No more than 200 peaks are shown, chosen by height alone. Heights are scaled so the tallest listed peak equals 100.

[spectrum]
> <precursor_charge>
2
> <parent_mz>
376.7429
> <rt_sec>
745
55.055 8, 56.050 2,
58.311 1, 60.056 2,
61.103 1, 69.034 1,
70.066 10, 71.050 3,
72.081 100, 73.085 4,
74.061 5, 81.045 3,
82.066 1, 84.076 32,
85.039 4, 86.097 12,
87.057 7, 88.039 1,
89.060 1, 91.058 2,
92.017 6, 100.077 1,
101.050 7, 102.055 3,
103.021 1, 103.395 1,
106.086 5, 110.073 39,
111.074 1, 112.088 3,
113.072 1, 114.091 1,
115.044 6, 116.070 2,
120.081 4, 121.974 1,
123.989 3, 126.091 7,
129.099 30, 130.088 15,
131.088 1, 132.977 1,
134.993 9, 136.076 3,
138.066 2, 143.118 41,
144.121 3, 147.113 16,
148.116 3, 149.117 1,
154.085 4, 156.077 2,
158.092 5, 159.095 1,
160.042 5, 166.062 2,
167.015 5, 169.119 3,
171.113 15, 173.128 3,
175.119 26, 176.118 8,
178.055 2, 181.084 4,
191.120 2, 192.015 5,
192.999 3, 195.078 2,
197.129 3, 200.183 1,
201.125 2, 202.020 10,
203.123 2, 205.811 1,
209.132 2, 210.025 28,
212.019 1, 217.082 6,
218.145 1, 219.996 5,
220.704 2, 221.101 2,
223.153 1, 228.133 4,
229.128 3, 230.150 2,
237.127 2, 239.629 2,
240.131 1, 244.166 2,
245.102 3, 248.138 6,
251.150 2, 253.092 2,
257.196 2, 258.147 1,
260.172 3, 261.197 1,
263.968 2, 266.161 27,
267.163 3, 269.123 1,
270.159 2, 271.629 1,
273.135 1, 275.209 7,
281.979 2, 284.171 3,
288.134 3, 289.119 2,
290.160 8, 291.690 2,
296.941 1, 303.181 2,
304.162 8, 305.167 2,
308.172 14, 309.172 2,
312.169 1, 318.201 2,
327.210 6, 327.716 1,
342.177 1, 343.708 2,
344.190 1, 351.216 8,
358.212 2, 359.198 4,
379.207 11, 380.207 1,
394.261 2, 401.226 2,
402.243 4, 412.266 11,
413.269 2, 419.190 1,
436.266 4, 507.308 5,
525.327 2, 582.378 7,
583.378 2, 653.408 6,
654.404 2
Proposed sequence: VAGIHKK
Reliability: confident, 98%
Close rivals: none
PTMs: none; Molecular formula: C34H61N11O8; Mass error: +1.0 ppm; Bonds covered: 6 of 6; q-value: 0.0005; Protein match: Large ribosomal subunit protein eL13 (Rpl13, P47963); Location: 83-89; Protein's organism: Mus musculus; Measured neutral mass: 751.471 Da; Residues whose order the peaks leave open: none
Fragment annotation:
imm(V)	72.081
a2	143.118
imm(H)	110.073
y1	147.113
y1-NH3	130.088
b2	171.113
internal GIH	308.172
imm(L/I)	86.097
internal AGIH	379.207
y3	412.266
y2	275.209
y5	582.378
y6 2+	327.210
y6	653.408
b3	228.133
internal GIHK	436.266
imm(V) isotope	73.085
y1 isotope	148.116
a2 isotope	144.121
y5 2+	291.690
y2-H2O	257.196
y3 isotope	413.269
internal GIH isotope	309.172
y5 isotope	583.378
imm(H) isotope	111.074

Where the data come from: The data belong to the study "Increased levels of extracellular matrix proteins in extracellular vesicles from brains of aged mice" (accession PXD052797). Derived from Mus musculus. The study asks how aging changes the amount and protein cargo of extracellular vesicles in the mouse brain. EV fractions were isolated from hemibrains of 4-, 12- and 22-month-old mice (6 per age, both sexes) and profiled by label-free proteomics. Conditions of this sample: strain: C57BL/6J; material: brain extracellular vesicles. Protein digestion was performed with trypsin. Which instrument? Q Exactive HF.